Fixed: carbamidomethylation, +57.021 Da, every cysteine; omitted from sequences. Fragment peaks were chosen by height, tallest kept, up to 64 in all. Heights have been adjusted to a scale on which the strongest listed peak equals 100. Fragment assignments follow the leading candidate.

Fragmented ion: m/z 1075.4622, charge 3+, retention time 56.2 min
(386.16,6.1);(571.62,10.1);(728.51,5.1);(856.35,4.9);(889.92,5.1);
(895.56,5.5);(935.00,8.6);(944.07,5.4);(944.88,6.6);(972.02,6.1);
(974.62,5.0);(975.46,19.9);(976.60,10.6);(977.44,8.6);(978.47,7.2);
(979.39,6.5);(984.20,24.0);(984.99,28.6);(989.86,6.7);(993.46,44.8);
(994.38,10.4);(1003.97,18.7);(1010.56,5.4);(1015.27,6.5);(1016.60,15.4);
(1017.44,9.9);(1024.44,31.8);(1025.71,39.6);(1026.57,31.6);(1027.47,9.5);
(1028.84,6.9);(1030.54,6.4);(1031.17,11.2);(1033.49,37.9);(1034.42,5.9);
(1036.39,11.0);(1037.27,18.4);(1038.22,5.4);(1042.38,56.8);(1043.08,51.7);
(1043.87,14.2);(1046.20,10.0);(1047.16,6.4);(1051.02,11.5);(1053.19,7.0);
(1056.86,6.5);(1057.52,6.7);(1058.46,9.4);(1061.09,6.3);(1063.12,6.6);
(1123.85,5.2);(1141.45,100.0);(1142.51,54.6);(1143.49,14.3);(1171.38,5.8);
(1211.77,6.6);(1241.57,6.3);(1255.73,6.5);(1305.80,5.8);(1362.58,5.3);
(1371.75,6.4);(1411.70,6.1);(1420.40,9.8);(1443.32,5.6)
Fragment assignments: y12 1141.45, b19++ 1042.38, y12 13C 1142.51, precursor-H3PO4+++ 1043.08, b19-H2O++ 1033.49, b18-H2O++ or b18-NH3++ 984.20, y12++ 571.62, b27++ or b13-NH3 1420.40, y4 386.16, b11-H3PO4 1171.38, y27-H3PO4++ 1305.80, b18-H3PO4++ 944.07, b16-H2O++ 889.92
Best match: S[+79.9663]AT[+79.9663]PATDGRAT[+79.9663]PATEESTVPATQSSALPAAK 15%; or SAT[+79.9663]PAT[+79.9663]DGRAT[+79.9663]PATEESTVPATQSSALPAAK 10%; or S[+79.9663]ATPAT[+79.9663]DGRAT[+79.9663]PATEESTVPATQSSALPAAK 5%; or another sequence or form 70%
These differ only in where the modification sits.
Precursor neutral mass: 3223.365 Da

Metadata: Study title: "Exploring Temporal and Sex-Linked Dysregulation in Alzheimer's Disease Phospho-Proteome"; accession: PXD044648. The sample is from Mus musculus. Conditions of this sample: material: hippocampus; time: 9 months of age; extract: TiO2-enriched phosphopeptides. Proteins were cut into peptides with trypsin. The fragmentation method was CID, and the measurements were made on LTQ Orbitrap Elite. Fragment tolerance: 0.5 m/z.